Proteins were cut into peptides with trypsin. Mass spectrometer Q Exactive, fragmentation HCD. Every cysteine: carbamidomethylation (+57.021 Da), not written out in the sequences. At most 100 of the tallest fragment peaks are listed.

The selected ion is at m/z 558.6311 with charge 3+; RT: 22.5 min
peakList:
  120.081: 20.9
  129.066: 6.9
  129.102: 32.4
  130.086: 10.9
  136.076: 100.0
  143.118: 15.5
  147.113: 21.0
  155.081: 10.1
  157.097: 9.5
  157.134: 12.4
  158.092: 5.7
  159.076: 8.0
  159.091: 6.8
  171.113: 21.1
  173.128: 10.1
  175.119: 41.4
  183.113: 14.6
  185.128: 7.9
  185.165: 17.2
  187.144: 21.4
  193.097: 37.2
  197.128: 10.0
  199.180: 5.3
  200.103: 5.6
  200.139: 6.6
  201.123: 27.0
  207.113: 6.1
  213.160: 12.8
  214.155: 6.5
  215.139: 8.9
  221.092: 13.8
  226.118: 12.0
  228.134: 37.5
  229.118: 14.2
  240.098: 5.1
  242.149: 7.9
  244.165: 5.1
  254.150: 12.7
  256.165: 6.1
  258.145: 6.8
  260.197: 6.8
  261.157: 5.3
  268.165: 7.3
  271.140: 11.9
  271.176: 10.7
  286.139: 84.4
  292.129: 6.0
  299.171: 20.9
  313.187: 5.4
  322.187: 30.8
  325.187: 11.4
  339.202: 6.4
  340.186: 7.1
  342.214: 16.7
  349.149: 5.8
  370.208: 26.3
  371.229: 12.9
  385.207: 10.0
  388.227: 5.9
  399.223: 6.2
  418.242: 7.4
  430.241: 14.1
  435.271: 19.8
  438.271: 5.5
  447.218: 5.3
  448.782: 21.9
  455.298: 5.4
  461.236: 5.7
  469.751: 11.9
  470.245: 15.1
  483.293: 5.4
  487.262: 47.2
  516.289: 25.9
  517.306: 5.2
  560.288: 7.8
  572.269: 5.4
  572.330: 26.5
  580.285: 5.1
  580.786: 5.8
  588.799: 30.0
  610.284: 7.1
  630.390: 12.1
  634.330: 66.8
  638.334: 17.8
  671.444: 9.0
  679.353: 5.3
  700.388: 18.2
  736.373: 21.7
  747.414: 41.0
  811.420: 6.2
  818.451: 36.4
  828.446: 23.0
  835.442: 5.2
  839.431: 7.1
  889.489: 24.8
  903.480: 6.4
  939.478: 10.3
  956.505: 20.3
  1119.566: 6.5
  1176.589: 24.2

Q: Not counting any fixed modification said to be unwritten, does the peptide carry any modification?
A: No reportable modification.

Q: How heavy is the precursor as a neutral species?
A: Using (m/z − 1.00728) × 3, the mass is 1672.871 Da.

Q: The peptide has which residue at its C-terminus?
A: Arginine, written R.

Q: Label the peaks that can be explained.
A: y1 = 175.12, y2 = 322.19, y3 = 435.27, y4 = 572.33, y5 = 700.39, y6 = 828.45, y7 = 956.51, y8 = 1119.57, y8^2 = 560.29, y9 = 1176.59, y9^2 = 588.80, y10^2 = 638.33, b2 = 171.11, b3 = 286.14, b4 = 399.22, y1-NH3 = 158.09, y3-NH3 = 418.24, y6-NH3 = 811.42, y7-NH3 = 939.48, y7-NH3^2 = 470.25, y9-NH3^2 = 580.29, a2 = 143.12, a3 = 258.15, a4 = 371.23, int(GYQ) = 349.15, int(GDLV) = 385.21, Imm-F = 120.08, Imm-Y = 136.08, y9-NH3^2 13C = 580.79

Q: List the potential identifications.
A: LGDLVGYQQQHIFR [99%]

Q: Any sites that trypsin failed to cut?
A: It has none.

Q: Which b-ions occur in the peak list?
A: b2, b3 and b4.